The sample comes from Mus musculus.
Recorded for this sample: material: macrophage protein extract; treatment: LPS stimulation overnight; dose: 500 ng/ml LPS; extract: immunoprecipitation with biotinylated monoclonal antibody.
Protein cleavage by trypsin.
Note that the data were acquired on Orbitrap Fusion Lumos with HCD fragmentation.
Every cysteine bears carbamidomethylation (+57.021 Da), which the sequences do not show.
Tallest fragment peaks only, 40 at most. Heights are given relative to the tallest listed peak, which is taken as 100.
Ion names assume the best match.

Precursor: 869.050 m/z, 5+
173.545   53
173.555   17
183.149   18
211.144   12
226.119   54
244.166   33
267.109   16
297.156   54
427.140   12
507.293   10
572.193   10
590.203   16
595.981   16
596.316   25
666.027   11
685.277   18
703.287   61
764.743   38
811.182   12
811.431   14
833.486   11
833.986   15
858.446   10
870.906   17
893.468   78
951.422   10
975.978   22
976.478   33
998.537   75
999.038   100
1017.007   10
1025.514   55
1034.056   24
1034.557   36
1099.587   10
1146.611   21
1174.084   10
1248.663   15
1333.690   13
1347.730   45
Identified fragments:
  999.038 y17++ isotope
  893.468 y15++
  998.537 y17++
  703.287 b5+
  1025.514 b17++
  297.156 int PQA
  226.119 int PQ
  764.743 y20+++
  1034.557 y18++ isotope
  244.166 y2+
  976.478 b16++ isotope
  596.316 y15+++ isotope
  1034.056 y18++
  975.978 b16++
  1146.611 y20++
  183.149 int IP-CO
  685.277 b5-H2O+
  870.906 b14++
  595.981 y15+++
  590.203 b4+
  267.109 b2+
  1333.690 y11+
  427.140 b3+
  211.144 int IP
  666.027 y17+++
  858.446 y7+
  507.293 int PQAPL
  572.193 b4-H2O+
  1099.587 y9+
Likeliest peptide: EHCYIPSTFSQYKVPLVPQAPLPNIQAYLQSHYQVPK 90%
Molecular formula: C202H302N50O55S
Calculated monoisotopic mass: 4340.2092 Da
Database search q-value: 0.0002
Species: Mus musculus
Observed mass: 4340.214 Da